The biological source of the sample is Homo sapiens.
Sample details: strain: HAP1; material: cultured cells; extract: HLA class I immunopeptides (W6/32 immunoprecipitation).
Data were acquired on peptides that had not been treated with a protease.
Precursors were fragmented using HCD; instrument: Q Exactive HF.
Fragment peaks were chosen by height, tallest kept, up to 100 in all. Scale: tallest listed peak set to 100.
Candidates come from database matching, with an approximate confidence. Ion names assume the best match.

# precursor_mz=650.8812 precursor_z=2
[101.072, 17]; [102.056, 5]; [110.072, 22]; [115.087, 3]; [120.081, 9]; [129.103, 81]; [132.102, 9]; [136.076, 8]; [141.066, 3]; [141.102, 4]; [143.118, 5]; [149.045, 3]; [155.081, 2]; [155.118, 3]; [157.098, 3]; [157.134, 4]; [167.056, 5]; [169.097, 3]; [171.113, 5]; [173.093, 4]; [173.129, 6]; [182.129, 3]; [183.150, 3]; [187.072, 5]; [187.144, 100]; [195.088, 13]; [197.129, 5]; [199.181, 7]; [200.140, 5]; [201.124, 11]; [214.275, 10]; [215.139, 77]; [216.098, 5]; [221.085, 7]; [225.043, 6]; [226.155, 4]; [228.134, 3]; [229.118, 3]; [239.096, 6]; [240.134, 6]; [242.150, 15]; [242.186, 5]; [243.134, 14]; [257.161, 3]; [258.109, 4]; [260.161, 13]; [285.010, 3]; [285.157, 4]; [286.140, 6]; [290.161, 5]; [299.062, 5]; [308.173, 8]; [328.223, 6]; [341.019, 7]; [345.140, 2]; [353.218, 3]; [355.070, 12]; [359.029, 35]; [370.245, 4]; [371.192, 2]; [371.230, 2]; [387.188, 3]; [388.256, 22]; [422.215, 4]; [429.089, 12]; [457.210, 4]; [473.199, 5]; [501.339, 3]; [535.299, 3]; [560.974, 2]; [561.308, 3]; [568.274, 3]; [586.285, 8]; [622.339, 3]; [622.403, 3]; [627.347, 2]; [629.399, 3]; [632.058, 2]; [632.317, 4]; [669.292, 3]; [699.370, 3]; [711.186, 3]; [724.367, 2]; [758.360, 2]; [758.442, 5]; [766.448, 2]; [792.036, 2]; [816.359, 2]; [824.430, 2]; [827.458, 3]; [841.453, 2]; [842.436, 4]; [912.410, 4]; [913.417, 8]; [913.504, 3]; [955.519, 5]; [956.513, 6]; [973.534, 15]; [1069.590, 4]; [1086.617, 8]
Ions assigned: [(132.102, "y1"), (260.161, "y2"), (388.256, "y3"), (501.339, "y4"), (629.399, "y5"), (758.442, "y6"), (973.534, "y8"), (1086.617, "y9"), (215.139, "b2"), (328.223, "b3"), (913.504, "b8"), (242.150, "y2-H2O"), (243.134, "y2-NH3"), (370.245, "y3-H2O"), (371.230, "y3-NH3"), (955.519, "y8-H2O"), (956.513, "y8-NH3"), (1069.590, "y9-NH3"), (535.299, "y9-NH3++"), (197.129, "b2-H2O"), (187.144, "a2"), (345.140, "internal SQE"), (371.192, "internal EQI"), (473.199, "internal SQEQ"), (101.072, "immonium Q"), (102.056, "immonium E")]
Proposed sequence: TLLSQEQIKQI
Conf.: 98%
Modified residues: none
Molecular formula: C57H101N15O19
Matched intensity: 43%
Protein: Eukaryotic translation initiation factor 3 subunit B (EIF3B, P55884)
Protein's organism: Homo sapiens
Residues whose order the peaks leave open: T1-L2, S4-Q5